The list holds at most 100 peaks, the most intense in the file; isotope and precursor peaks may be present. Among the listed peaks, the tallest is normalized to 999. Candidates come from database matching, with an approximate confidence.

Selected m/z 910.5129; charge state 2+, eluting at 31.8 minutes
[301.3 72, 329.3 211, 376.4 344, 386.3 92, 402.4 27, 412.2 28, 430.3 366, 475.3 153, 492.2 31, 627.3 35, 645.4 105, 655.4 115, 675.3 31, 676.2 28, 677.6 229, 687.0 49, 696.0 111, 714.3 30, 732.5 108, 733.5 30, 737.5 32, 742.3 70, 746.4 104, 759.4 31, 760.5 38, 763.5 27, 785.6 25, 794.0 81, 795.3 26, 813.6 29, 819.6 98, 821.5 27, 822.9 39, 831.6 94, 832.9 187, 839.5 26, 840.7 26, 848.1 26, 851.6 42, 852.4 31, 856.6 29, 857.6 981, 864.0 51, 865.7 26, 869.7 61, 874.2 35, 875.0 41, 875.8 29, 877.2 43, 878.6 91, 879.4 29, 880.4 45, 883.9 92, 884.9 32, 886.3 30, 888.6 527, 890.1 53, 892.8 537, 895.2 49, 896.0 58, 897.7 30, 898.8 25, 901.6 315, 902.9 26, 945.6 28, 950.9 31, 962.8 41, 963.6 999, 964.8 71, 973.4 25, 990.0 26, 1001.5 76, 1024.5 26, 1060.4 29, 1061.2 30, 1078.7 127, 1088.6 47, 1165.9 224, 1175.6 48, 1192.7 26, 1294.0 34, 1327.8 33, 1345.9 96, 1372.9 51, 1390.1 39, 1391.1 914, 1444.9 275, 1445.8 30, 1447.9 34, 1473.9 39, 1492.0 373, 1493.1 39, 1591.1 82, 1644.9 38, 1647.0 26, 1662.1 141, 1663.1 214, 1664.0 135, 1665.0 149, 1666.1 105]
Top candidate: [+229.1629]-VTPQSDGSSSK[+42.0106]VK[+229.1629], 99%
Modifications: a TMT 6/10/11-plex tag on the N-terminus, acetylation on K11 and a TMT 6/10/11-plex tag on K13 | Formula: C72[13C]8H136N18[15N]2O27 | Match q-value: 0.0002 | Organism: Homo sapiens | Observed mass: 1819.011 Da
Explained peaks: {"376.4": "y1", "475.3": "y2", "645.4": "y3", "732.5": "y4", "819.6": "y5", "963.6": "y7", "1078.7": "y8", "1165.9": "y9", "1391.1": "y11", "696.0": "y11^2+", "1492.0": "y12", "746.4": "y12^2+", "329.3": "b1", "430.3": "b2", "655.4": "b4", "857.6": "b6", "1001.5": "b8", "1088.6": "b9", "1175.6": "b10", "1345.9": "b11", "1444.9": "b12", "945.6": "y7-18", "1372.9": "y11-18", "1473.9": "y12-18", "412.2": "b2-18", "839.5": "b6-18", "897.7": "b7-17", "1327.8": "b11-18", "301.3": "a1", "402.4": "a2", "901.6": "p-18^2+", "733.5": "y4 isotope", "964.8": "y7 isotope", "1445.8": "b12 isotope", "1493.1": "y12 isotope"}

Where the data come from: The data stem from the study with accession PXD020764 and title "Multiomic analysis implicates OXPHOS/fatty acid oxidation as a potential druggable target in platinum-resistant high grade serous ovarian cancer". The sample was taken from Homo sapiens. enzyme=trypsin. Spectra from Orbitrap Fusion, fragmentation method CID. MS2 resolution: low (0.5 m/z tolerance).